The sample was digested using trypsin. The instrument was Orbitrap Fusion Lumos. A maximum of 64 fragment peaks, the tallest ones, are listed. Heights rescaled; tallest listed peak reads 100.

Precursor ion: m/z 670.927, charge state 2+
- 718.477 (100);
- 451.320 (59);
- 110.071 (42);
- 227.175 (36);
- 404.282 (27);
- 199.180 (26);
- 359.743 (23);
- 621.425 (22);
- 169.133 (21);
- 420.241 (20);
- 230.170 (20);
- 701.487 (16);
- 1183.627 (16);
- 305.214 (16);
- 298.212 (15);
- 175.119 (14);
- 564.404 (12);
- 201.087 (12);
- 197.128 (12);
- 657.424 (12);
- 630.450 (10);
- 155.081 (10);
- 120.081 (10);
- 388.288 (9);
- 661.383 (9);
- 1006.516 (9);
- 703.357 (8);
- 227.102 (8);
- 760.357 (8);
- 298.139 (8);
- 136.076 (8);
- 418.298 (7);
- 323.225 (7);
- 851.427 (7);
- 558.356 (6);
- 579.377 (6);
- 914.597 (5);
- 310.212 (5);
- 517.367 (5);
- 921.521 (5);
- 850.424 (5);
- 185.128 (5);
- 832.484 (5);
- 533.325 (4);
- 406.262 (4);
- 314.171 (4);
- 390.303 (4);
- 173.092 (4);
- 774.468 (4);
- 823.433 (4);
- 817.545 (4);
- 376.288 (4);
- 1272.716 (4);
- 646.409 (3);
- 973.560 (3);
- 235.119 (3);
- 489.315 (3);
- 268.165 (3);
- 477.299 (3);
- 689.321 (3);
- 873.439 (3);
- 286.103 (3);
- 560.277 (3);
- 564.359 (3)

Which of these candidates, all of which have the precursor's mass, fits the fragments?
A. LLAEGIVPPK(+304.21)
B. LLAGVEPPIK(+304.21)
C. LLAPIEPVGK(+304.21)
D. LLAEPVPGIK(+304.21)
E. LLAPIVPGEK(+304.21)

D, i.e. LLAEPVPGIK(+304.21).

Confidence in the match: almost certain
Interpreted peaks: a2 at 199.180 | b2 at 227.175 | int(PGI) at 268.165 | int(AEP) at 298.139 | b3 at 298.212 | cleaved tag at 305.214 | int(LAE) at 314.171 | y1 at 451.320 | y2 at 564.404 | y3 at 621.425 | y4 at 718.477 | y5 at 817.545 | y6 at 914.597